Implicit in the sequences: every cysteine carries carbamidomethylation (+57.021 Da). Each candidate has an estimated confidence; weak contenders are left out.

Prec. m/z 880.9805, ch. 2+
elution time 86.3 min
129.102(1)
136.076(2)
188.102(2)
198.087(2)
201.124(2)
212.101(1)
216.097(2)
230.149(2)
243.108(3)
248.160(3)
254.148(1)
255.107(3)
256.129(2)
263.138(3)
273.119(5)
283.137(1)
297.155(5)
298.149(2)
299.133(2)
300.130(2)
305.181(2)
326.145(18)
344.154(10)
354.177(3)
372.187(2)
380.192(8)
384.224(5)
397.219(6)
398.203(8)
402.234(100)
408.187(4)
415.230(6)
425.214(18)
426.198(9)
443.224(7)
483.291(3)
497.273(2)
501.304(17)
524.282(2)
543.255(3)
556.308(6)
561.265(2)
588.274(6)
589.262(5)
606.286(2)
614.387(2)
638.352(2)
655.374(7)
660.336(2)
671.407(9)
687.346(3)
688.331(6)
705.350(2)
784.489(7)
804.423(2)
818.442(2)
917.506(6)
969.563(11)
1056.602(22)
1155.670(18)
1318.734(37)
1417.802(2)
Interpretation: AGNTVYVSGQIGIVPGTK (99%)
PTMs: none | Monoisotopic mass: 1759.9468 Da | Error: -0.2 ppm | Matched intensity: 83% | Bond coverage: 13 of 17 | Protein match: Uncharacterized protein (CHLRE_16g669650v5, A0A2K3CUA7) | Location: 65-82
Matched peaks:
129.102(1) = y1-H2O
136.076(2) = immonium Y
188.102(2) = NT-CO internal
198.087(2) = NT-H2O internal
201.124(2) = TV internal
212.101(1) = n/a
216.097(2) = NT internal
230.149(2) = y2-H2O
243.108(3) = b3
248.160(3) = y2
254.148(1) = VPG internal
255.107(3) = GNT-H2O internal
256.129(2) = PGT internal
263.138(3) = VY internal
273.119(5) = GNT internal
283.137(1) = n/a
297.155(5) = n/a
298.149(2) = n/a
299.133(2) = n/a
300.130(2) = n/a
305.181(2) = y3
326.145(18) = b4-H2O
344.154(10) = b4
354.177(3) = n/a
372.187(2) = GNTV internal
380.192(8) = n/a
384.224(5) = y4-H2O
397.219(6) = n/a
398.203(8) = n/a
402.234(100) = y4
408.187(4) = n/a
415.230(6) = a5
425.214(18) = b5-H2O
426.198(9) = b5-NH3
443.224(7) = b5
483.291(3) = y5-H2O
497.273(2) = n/a
501.304(17) = y5
524.282(2) = n/a
543.255(3) = n/a
556.308(6) = n/a
561.265(2) = n/a
588.274(6) = b6-H2O
589.262(5) = b6-NH3
606.286(2) = b6
614.387(2) = y6
638.352(2) = n/a
655.374(7) = n/a
660.336(2) = n/a
671.407(9) = y7
687.346(3) = b7-H2O
688.331(6) = b7-NH3
705.350(2) = b7
784.489(7) = y8
804.423(2) = n/a
818.442(2) = n/a
917.506(6) = n/a
969.563(11) = y10
1056.602(22) = y11
1155.670(18) = y12
1318.734(37) = y13
1417.802(2) = y14

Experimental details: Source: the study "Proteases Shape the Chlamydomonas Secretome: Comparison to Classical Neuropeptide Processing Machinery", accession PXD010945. The material is from Chlamydomonas reinhardtii. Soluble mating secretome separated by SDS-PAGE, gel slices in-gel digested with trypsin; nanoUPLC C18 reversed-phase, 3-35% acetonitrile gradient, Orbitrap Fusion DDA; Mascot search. The sample: material: soluble secretome of mating gametes; extract: SDS-PAGE gel slice, tryptic digest. The protein sample was treated with trypsin for digestion. Recorded on Orbitrap Fusion.